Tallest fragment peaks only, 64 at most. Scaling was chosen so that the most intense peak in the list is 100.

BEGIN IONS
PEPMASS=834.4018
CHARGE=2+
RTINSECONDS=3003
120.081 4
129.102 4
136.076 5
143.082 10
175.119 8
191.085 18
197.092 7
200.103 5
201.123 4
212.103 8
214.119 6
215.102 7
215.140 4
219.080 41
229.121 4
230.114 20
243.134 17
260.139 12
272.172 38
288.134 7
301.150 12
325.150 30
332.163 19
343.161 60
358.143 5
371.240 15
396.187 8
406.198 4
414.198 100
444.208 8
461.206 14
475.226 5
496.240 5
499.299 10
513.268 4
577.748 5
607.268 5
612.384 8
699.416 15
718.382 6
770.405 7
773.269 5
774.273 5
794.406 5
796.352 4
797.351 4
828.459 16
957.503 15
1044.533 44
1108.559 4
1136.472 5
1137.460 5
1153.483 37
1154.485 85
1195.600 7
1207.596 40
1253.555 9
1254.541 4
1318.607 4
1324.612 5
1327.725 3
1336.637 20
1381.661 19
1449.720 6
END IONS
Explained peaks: 175.119 [y1] | 272.172 [y2] | 371.240 [y3] | 499.299 [y4] | 612.384 [y5] | 699.416 [y6] | 828.459 [y7] | 957.503 [y8] | 1044.533 [y9] | 1207.596 [y10] | 1336.637 [y11] | 1449.720 [y12] | 219.080 [b2] | 332.163 [b3] | 461.206 [b4] | 191.085 [a2] | 406.198 [int(LEY)] | 136.076 [immonium Y]
Best hit: SMLEYSEESLQVPR, secure, 99%
Calculated mass: 1666.7872 Da
Cleavages seen: 12 of 13
From protein: Agenet-like domain-containing protein (PSYICH_LOCUS2203, A0A9P0CHW2)

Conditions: Sample source (organism): Psylliodes chrysocephalus. Sample details: material: whole body, adult females (pool of 4). Digestion of the proteins employed trypsin. Fragmentation was carried out by HCD, with Q Exactive as the instrument.